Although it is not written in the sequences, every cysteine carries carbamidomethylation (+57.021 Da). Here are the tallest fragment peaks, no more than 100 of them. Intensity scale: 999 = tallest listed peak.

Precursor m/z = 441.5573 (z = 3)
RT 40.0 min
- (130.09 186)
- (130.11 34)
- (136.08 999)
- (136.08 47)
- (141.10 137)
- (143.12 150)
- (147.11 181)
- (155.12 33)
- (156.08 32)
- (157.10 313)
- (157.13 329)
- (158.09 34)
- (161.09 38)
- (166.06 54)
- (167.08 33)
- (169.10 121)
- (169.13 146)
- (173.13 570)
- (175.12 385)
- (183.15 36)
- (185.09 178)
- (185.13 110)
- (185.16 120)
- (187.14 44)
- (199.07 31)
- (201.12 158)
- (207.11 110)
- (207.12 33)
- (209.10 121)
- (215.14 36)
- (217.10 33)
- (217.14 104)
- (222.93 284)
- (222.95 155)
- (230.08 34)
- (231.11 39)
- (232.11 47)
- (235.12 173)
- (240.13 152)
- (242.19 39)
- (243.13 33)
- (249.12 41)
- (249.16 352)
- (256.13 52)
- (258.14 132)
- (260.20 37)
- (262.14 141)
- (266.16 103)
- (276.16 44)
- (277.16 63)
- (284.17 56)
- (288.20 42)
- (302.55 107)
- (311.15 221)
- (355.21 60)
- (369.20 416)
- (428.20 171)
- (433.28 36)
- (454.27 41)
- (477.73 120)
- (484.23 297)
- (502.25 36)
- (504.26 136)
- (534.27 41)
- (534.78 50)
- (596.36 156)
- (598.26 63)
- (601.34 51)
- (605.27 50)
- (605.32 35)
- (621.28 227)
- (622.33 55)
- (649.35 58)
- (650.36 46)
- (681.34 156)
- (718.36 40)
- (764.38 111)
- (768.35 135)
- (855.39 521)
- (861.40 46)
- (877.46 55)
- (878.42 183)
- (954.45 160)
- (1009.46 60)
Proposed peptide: SPALVSFHDGHR
ID confidence: almost certain
Molecular formula: C58H87N19O17; Calculated mass: 1321.6527 Da; Share of listed intensity explained: 28%; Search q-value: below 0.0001; Taxon: Cajanus cajan; Neutral mass: 1321.650 Da; Order taken from the database: S1-P2, L4-V5, G10-H11
Peak identities: 175.12 is y(1)+, 369.20 is y(3)+, 484.23 is y(4)+, 621.28 is y(5)+, 311.15 is y(5)++, 768.35 is y(6)+, 855.39 is y(7)+, 428.20 is y(7)++, 534.27 is y(9)++, 185.09 is b(2)+, 256.13 is b(3)+, 158.09 is y(1)-NH3+, 167.08 is b(2)-H2O+, 157.10 is a(2)+, 534.78 is y(9)++ iso1

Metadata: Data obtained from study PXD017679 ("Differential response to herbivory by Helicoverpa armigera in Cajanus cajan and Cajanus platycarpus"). Sample source (organism): Cajanus cajan. Sample conditions: material: leaf. Peptides were produced with trypsin as the protease. Spectra were acquired on Q Exactive HF.